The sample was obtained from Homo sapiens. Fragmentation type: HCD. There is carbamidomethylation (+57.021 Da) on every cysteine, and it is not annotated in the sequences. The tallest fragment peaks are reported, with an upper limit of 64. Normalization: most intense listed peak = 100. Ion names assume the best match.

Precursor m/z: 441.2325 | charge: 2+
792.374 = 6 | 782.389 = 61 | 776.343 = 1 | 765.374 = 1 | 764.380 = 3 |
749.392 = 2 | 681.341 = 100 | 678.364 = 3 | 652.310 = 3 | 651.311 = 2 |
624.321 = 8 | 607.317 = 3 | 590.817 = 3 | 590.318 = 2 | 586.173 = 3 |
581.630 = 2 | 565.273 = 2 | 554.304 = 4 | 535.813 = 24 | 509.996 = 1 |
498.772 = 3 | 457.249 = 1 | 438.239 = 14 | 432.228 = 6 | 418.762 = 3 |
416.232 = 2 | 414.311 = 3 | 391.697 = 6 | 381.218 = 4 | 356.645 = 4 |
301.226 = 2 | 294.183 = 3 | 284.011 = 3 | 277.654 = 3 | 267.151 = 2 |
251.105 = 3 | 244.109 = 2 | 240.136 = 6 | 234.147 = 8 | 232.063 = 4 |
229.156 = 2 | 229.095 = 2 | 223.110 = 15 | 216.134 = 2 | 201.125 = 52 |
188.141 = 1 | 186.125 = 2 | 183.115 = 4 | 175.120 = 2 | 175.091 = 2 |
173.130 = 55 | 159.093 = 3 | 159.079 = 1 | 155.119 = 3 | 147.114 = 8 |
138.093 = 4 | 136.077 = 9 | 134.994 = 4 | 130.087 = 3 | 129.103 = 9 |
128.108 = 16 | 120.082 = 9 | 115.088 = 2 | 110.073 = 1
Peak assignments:
y1 +K 147.114
y2 +S 234.147
y3 +F 381.218
y4 +G 438.239
y5 +W 624.321
y6 +G 681.341
y7 +T 782.389
y7^2+ 391.697
b2 +VT 201.125
y1-H2O 129.103
y1-NH3 130.087
y2-H2O 216.134
y7-H2O 764.380
b2-H2O 183.115
b3-H2O 240.136
a2 173.130
parent-H2O^2+ 432.228
int TG 159.079
int GW 244.109
immonium F 120.082
immonium W 159.093
Hits:
* VTGWGFSK, probability 0.99
Mods: none | Theoretical neutral mass: 880.4443 Da | Mass error: +7.0 ppm | Explained intensity: 69% | Backbone bonds with an ion: 7 of 7 | Measured neutral mass: 880.450 Da | Residues whose order the peaks leave open: none